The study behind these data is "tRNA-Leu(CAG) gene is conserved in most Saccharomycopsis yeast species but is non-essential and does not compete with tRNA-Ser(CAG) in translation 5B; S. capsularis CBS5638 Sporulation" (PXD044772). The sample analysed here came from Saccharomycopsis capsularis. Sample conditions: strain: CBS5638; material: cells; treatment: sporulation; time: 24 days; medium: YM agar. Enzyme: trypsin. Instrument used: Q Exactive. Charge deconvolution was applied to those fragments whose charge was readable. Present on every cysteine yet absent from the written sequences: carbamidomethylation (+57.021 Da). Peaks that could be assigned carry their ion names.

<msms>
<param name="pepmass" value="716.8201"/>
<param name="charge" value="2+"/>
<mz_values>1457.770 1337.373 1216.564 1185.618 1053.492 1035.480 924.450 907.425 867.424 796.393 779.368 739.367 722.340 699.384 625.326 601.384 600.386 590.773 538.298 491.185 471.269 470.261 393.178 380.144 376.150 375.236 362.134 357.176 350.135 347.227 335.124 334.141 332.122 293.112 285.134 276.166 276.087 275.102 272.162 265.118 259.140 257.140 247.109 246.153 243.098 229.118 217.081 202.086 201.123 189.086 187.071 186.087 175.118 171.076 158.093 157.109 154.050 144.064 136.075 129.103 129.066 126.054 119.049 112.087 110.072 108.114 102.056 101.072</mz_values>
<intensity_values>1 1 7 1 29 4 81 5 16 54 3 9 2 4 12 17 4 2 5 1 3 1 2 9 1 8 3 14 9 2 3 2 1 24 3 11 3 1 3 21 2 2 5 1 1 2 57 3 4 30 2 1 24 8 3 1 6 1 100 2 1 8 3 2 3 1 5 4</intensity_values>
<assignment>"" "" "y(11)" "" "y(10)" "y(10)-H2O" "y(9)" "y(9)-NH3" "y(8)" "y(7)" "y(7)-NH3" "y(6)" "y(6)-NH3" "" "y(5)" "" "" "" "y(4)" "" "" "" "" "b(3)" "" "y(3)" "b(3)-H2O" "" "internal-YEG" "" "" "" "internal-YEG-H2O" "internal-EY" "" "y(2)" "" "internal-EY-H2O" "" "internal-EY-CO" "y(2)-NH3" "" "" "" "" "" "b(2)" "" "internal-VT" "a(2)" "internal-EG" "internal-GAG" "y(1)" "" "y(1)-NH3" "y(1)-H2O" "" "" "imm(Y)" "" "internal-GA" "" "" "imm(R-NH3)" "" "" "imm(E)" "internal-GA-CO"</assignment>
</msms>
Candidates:
1. SEYEGAGNSYVTR	confident, 99%
Mods: none
Calculated mass: 1431.6266 Da
Precursor error: -0.7 ppm
Share of listed intensity explained: 83%
Backbone bonds with an ion: 11 of 12
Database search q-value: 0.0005
Neutral mass: 1431.626 Da
Residues whose order the peaks leave open: S1-E2